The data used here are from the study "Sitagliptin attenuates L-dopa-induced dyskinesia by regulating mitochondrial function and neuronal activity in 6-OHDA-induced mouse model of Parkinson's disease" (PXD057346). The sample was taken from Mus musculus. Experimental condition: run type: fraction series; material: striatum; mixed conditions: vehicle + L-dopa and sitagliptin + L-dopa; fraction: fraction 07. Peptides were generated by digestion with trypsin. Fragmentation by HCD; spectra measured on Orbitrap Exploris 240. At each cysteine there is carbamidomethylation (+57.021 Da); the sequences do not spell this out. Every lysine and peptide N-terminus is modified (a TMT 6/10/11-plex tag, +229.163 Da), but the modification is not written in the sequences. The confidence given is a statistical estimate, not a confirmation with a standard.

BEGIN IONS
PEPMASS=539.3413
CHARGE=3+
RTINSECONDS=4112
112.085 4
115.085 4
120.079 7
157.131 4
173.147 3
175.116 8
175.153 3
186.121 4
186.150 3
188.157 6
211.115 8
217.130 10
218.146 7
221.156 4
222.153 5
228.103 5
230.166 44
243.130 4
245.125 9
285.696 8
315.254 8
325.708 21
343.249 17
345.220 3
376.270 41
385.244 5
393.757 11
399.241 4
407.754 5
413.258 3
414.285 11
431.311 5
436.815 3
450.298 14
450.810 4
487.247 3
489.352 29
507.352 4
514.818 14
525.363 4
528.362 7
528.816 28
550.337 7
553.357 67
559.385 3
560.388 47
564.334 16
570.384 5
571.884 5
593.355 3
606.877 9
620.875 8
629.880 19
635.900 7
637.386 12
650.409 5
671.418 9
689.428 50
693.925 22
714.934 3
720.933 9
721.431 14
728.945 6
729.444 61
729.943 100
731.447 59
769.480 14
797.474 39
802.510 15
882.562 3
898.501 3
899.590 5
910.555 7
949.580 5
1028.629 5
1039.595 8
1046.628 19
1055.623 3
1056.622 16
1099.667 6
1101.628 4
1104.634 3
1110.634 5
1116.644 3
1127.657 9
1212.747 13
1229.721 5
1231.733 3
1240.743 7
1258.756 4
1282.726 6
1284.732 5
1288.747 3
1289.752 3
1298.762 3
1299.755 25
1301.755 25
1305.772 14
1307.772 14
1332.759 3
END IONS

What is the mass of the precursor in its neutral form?
1615.002 Da, found by subtracting 1.00728 from the m/z and multiplying the difference by 3.

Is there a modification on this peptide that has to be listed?
No modifications to list.

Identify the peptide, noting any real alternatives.
- IARPFIEALK [0.99]

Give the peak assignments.
112.085 [imm. R-NH3], 120.079 [imm. F], 217.130 [internal PF-CO], 230.166 [whole tag], 243.130 [internal IE], 245.125 [internal PF], 285.696 [b3++], 315.254 [a1+], 325.708 [b4-NH3++], 343.249 [b1+], 345.220 [y4++], 376.270 [y1+], 399.241 [b5-NH3++], 407.754 [b5++], 414.285 [b2+], 487.247 [internal PFIE], 489.352 [y2+], 514.818 [y7-H2O++], 528.816 [b7++], 553.357 [b3-NH3+], 560.388 [y3+], 564.334 [b8++], 570.384 [b3+], 593.355 [y8-NH3++], 620.875 [b9++], 637.386 [y9++], 650.409 [b4-NH3+], 671.418 [y4-H2O+], 689.428 [y4+], 797.474 [b5-NH3+], 802.510 [y5+], 910.555 [b6-NH3+], 949.580 [y6+], 1028.629 [a7+], 1039.595 [b7-NH3+], 1046.628 [y7+], 1056.622 [b7+], 1099.667 [a8+], 1110.634 [b8-NH3+], 1127.657 [b8+], 1212.747 [a9+], 1240.743 [b9+]

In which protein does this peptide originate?
E1A-binding protein p400 (Ep400, Q8CHI8), residues 2015 to 2024.

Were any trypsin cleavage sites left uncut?
The peptide contains none.

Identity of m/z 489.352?
The annotation at m/z 489.352 is y2+, which stands for the last 2 residues (LK), charge 1+.

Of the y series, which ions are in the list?
y1, y2, y3, y4, y5, y6, y7 and y9.